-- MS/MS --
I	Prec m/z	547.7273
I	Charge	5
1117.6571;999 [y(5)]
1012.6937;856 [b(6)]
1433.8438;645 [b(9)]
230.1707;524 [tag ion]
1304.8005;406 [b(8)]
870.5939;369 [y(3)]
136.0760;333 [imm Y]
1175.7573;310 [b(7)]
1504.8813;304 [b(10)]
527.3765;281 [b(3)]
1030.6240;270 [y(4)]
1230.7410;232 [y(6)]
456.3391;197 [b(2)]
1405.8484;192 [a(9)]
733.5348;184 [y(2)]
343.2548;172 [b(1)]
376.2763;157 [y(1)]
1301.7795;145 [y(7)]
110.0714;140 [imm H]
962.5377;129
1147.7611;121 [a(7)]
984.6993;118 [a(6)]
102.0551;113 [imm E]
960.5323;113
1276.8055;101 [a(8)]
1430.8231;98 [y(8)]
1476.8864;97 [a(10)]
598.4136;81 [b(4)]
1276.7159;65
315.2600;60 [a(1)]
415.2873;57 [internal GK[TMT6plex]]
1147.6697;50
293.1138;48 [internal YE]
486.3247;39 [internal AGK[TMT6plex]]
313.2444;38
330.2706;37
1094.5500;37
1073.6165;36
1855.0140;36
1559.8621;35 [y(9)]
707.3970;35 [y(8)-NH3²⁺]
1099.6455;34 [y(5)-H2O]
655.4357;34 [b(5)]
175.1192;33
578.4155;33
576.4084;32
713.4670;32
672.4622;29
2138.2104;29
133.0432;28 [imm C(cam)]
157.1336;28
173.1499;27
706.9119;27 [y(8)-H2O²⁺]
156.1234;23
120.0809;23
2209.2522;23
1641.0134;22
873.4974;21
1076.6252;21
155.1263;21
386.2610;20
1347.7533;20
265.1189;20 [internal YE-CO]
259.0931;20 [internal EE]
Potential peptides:
#1 [TMT6plex]-LLAAGK[TMT6plex]YEEAISC[Carbamidomethyl]HK[TMT6plex]K[TMT6plex]	0.99
Chemical formula: C112[13C]16H212N26[15N]4O32S
Calculated monoisotopic mass: 2733.6023 Da
Mass error: -0.8 ppm
Explained intensity: 89%
Cleavages seen: 15 of 15
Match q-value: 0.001
Protein match: Nuclear receptor-binding factor 2 (NRBF2, Q96F24)
Position in protein: 21-36
Protein's organism: Homo sapiens
Observed mass: 2733.600 Da
Order taken from the database: none

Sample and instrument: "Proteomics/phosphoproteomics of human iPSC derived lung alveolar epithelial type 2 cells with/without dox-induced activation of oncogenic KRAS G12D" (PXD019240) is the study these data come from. Sample from Homo sapiens. Recorded for this sample: strain: iPSC line with NKX2-1 GFP and SFTPC tdTomato reporters; material: iPSC-derived alveolar epithelial type 2 cells; genotype: doxycycline-inducible KRAS G12D in AAVS1; extract: whole proteome; tmt mix: doxycycline vs vehicle. Enzyme used for proteolysis: trypsin. Mass spectrometer used: Q Exactive HF-X. Processing: isotope clusters collapsed and converted to charge 1; other peaks left as measured.